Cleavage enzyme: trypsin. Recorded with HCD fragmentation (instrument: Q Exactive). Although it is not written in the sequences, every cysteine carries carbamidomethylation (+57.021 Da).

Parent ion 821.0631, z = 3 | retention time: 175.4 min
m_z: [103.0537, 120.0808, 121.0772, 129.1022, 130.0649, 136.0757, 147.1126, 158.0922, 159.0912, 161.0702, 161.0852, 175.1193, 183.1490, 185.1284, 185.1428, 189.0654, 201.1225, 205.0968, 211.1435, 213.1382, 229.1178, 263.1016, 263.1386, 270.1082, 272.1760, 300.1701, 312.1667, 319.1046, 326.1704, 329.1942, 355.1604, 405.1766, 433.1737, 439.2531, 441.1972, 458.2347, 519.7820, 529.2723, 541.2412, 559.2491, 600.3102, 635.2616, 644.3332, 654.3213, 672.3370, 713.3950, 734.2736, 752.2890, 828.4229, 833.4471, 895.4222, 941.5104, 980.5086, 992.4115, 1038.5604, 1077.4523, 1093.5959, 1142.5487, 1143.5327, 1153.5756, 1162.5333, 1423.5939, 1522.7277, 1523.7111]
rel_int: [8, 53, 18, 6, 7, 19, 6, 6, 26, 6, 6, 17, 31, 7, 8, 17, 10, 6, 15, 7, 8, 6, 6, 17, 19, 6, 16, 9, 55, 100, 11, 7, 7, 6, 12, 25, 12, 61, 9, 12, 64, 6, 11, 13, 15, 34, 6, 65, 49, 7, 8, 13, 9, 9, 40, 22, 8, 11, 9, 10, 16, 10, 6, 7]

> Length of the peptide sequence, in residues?
The peptide is 23 residues long.

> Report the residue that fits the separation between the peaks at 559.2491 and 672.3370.
A residue mass of 113.0841, that of leucine or isoleucine (L/I), matches the observed gap of 113.0879.

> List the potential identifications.
WLDGSLPGDYGFDPLDLAAEPGR
Reliability: 99%

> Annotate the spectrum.
175.1193: y1, 329.1942: y3, 458.2347: y4, 529.2723: y5, 600.3102: y6, 713.3950: y7, 828.4229: y8, 941.5104: y9, 1038.5604: y10, 519.7820: y10 2+, 1153.5756: y11, 895.4222: y17 2+, 300.1701: b2, 559.2491: b5, 672.3370: b6, 1423.5939: b13, 158.0922: y1-NH3, 312.1667: y3-NH3, 541.2412: b5-H2O, 654.3213: b6-H2O, 272.1760: a2, 183.1490: internal LP-CO, 185.1284: internal LA, 201.1225: internal SL, 205.0968: internal GF, 211.1435: internal LP, 229.1178: internal LD, 263.1016: internal FD, 270.1082: internal PGD, 326.1704: internal DPL, 355.1604: internal AEPG, 433.1737: internal PGDY, 439.2531: internal PLDL, 441.1972: internal DPLD, 120.0808: immonium F, 136.0757: immonium Y, 159.0912: immonium W

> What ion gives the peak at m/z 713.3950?
m/z 713.3950, ion y7, the last 7 residues (LAAEPGR), charge 1+.

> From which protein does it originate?
Chlorophyll a-b binding protein, chloroplastic (LOC112287541, A0A2K1K0D5), residues 77 to 99 (not unique: other genes encoding it, 2).